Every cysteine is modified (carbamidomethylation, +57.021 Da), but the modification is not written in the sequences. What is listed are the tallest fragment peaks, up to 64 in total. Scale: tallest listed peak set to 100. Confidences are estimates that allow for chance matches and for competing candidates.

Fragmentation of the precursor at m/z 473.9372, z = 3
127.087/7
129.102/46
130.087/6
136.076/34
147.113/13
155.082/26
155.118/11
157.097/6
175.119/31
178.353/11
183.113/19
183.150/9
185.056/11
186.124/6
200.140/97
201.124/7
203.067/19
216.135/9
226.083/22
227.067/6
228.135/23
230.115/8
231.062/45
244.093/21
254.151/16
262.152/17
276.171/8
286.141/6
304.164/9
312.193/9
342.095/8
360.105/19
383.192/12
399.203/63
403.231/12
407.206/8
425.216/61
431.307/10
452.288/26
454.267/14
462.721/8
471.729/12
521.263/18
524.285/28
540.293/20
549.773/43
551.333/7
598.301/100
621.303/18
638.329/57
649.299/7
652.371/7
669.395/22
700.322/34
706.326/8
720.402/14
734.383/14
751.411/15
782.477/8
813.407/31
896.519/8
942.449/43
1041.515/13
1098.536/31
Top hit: SKPLTAALNVYSR - high, 98%
Chemical formula: C63H106N18O19 | Error: +1.1 ppm | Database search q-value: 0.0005 | Precursor neutral mass: 1418.790 Da
Annotation:
  175.119 y_1
  262.152 y_2
  425.216 y_3
  524.285 y_4
  638.329 y_5
  751.411 y_6
  216.135 b_2
  157.097 b_3++
  669.395 b_7
  782.477 b_8
  896.519 b_9
  407.206 y_3-H2O
  621.303 y_5-NH3
  734.383 y_6-NH3
  652.371 b_7-NH3
  312.193 internal PLT
  454.267 internal PLTAA
  136.076 imm Y

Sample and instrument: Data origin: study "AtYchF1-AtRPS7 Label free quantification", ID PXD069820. Source species: Arabidopsis thaliana. Label-free proteomics of Arabidopsis seedlings overexpressing AtYchF1 or AtRPS7 in their respective knockdown mutant backgrounds. Lines expressing interaction-deficient mutant forms are included to assess the functional significance of the YchF1–RPS7 interaction, with Columbia wild type as a control. Proteins were subjected to digestion with trypsin. Instrument: Orbitrap Fusion Lumos (fragmentation by HCD).